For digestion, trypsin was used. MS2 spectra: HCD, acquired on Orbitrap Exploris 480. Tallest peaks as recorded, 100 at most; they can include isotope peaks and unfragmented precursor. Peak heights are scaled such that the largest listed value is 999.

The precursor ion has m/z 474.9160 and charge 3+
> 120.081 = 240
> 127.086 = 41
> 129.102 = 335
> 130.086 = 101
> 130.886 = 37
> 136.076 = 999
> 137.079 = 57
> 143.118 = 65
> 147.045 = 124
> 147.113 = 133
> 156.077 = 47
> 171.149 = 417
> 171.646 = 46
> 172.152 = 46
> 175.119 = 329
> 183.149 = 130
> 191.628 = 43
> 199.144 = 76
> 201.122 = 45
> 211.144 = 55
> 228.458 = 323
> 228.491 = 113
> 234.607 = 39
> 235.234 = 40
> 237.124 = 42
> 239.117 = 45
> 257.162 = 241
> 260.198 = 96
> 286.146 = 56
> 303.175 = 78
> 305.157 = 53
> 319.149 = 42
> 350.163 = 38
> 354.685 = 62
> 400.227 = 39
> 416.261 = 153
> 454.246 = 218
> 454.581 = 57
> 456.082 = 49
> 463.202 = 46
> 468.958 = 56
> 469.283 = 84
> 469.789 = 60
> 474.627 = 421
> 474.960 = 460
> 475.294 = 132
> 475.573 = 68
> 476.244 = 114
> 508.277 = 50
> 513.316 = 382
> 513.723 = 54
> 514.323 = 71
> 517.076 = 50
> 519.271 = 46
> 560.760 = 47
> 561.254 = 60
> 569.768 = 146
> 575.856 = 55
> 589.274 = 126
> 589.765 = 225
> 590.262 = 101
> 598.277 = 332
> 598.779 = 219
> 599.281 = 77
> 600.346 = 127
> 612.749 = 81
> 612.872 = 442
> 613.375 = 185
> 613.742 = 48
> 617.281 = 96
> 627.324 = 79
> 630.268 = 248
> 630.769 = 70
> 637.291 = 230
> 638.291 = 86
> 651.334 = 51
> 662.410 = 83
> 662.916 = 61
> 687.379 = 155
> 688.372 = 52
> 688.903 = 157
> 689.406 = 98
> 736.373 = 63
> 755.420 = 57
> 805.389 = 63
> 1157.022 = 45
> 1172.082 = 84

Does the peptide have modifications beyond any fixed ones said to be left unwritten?
No, none to report.

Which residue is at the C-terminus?
Arginine (R).

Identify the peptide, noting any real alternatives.
TYRSEVSSPIQR
Confidence in the match: confident, 99%
Next best: none

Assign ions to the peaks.
175.119 = y(1), 303.175 = y(2), 416.261 = y(3), 513.316 = y(4), 257.162 = y(4)++, 600.346 = y(5), 687.379 = y(6), 637.291 = b(5), 319.149 = b(5)++, 736.373 = b(6), 286.146 = y(2)-NH3, 805.389 = b(7)-H2O, 237.124 = a(2), 136.076 = Y immonium, 137.079 = Y immonium M+1, 514.323 = y(4) M+1, 638.291 = b(5) M+1

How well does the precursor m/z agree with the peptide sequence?
Expected m/z 474.9160; deviation -0.1 ppm.

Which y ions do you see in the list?
y1, y2, y3, y4, y5 and y6.